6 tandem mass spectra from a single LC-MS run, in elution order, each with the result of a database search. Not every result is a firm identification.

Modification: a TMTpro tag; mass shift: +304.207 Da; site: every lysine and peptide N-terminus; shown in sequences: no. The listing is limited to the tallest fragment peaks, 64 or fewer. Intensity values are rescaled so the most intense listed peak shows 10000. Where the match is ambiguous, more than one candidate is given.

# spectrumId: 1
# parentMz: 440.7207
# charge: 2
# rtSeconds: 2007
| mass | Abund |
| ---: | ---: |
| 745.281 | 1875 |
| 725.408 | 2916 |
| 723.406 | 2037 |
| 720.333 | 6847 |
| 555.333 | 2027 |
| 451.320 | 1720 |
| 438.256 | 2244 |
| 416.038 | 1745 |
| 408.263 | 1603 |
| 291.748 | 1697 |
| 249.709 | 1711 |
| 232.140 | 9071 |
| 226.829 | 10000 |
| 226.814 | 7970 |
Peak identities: no assignments
Ranking: unassigned

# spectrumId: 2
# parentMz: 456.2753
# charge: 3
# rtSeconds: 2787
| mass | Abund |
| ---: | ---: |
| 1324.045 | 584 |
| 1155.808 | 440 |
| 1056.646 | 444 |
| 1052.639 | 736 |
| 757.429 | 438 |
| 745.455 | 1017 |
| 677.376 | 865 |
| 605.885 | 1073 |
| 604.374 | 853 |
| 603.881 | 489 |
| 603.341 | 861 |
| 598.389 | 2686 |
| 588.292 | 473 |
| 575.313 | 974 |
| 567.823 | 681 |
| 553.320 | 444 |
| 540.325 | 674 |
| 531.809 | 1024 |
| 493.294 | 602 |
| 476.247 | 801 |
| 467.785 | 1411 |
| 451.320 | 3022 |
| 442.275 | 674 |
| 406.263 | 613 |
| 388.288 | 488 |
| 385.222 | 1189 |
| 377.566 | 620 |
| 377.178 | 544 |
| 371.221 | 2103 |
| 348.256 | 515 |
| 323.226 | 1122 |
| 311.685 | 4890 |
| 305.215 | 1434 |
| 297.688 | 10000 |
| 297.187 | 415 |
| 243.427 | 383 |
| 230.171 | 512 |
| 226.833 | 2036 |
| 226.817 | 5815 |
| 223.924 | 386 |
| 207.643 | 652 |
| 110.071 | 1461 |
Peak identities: no assignments
Ranking: unidentified

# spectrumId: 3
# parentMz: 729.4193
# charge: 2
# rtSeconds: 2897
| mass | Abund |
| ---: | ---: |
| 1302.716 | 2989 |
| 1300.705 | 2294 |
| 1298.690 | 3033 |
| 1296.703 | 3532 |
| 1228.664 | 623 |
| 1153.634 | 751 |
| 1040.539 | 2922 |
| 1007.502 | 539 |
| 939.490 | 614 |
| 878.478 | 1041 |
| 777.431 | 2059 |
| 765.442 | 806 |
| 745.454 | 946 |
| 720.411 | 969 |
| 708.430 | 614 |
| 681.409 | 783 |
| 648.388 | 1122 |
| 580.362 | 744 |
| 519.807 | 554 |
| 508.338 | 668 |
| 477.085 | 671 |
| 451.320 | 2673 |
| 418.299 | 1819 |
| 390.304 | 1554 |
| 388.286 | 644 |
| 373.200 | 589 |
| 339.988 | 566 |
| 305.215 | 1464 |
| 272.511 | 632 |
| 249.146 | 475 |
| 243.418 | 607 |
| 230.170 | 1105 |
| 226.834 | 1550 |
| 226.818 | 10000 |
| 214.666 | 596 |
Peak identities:
y1 +K: 451.320
y2 +E: 580.362
y3 +T: 681.409
y5 +EE: 939.490
y6 +T: 1040.539
b1 +L: 418.299
b3 +TE: 648.388
b4 +E: 777.431
b5 +T: 878.478
a1: 390.304
parent-H2O^2+: 720.411
intact tag: 305.215
Ranking: {"LTEETEK": "90%"}

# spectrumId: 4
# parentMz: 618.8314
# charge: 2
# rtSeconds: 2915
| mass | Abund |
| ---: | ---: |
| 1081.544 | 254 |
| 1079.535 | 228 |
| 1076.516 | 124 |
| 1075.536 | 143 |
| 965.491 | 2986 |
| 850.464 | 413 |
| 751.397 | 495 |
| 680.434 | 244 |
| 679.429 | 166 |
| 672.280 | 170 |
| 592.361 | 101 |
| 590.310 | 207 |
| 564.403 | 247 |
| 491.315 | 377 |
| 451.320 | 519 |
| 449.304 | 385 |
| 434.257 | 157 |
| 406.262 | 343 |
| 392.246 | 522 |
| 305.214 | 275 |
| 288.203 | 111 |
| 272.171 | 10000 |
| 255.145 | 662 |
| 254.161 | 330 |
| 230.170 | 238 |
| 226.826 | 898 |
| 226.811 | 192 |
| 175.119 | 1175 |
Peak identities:
y1 +R: 175.119
y2 +P: 272.171
b1 +S: 392.246
b2 +V: 491.315
b4 +EM: 751.397
b5 +V: 850.464
b6 +D: 965.491
y2-H2O: 254.161
y2-NH3: 255.145
a3: 592.361
intact tag: 305.214
Ranking: {"SVEMVDPR": "90%"}

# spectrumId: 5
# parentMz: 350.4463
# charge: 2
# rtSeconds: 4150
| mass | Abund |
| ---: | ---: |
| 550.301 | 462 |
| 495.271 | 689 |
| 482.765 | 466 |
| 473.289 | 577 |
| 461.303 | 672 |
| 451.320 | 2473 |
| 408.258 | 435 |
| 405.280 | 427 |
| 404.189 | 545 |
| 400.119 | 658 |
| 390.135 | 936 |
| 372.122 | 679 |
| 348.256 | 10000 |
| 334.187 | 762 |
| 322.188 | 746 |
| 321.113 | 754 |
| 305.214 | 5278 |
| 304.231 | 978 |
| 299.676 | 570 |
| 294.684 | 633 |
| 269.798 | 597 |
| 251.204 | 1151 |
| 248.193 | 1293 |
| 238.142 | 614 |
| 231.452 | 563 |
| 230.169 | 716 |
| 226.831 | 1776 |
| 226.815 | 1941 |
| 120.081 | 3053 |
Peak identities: no assignments
Ranking: no peptide assigned

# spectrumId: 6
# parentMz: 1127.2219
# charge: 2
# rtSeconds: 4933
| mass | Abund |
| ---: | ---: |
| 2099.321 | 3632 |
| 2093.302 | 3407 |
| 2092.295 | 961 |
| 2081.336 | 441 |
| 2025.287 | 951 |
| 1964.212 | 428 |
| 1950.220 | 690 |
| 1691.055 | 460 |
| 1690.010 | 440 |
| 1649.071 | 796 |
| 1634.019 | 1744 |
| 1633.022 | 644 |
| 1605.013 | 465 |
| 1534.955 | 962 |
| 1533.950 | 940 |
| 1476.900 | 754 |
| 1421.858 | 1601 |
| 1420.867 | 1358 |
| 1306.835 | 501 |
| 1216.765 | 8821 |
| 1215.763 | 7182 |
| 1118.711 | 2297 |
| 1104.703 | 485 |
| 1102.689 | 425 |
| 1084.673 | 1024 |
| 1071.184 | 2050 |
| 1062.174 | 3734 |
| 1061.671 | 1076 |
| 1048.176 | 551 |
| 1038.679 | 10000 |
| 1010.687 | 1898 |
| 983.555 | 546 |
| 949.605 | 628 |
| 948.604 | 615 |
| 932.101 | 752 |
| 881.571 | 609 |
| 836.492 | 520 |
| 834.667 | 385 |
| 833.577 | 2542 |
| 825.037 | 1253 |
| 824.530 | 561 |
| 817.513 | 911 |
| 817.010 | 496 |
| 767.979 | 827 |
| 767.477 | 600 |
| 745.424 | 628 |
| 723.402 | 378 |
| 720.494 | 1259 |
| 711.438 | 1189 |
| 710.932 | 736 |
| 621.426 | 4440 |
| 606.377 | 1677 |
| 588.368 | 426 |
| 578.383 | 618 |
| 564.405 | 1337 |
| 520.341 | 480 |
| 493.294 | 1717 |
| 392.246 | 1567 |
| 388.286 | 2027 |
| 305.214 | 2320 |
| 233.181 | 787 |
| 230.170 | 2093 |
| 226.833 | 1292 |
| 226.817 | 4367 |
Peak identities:
y2 +KI: 564.405
y3 +G: 621.426
y4 +V: 720.494
y5 +L: 833.577
y6 +D: 948.604
y8 +GL: 1118.711
y9 +P: 1215.763
y10^2+ +K: 824.530
b1 +S: 392.246
b2 +T: 493.294
b3 +L: 606.377
b4 +K: 1038.679
b8: 1420.867
b8^2+: 710.932
b9 +L: 1533.950
b9^2+: 767.477
b10 +V: 1633.022
b10^2+: 817.010
b3-H2O: 588.368
a3: 578.383
a4: 1010.687
a10: 1605.013
intact tag: 305.214
b8^2+ iso1: 711.438
b9^2+ iso1: 767.979
b10^2+ iso1: 817.513
y6 iso1: 949.605
y9 iso1: 1216.765
b9 iso1: 1534.955
Ranking: {"STLKPGLDLVGKI": "99%"}

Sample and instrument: The biological material was derived from Bdellovibrio bacteriovorus HD100. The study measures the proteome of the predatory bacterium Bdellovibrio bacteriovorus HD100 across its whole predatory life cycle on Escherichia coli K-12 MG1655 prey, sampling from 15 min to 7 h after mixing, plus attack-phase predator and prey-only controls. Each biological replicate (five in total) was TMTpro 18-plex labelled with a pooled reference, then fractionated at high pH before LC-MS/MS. Recorded for this sample: strain: HD100 and K-12 MG1655; material: cell pellet; genotype: wild type; medium: Ca/HEPES buffer. Protein cleavage by trypsin. The experiment used Orbitrap Fusion Lumos as its mass spectrometer.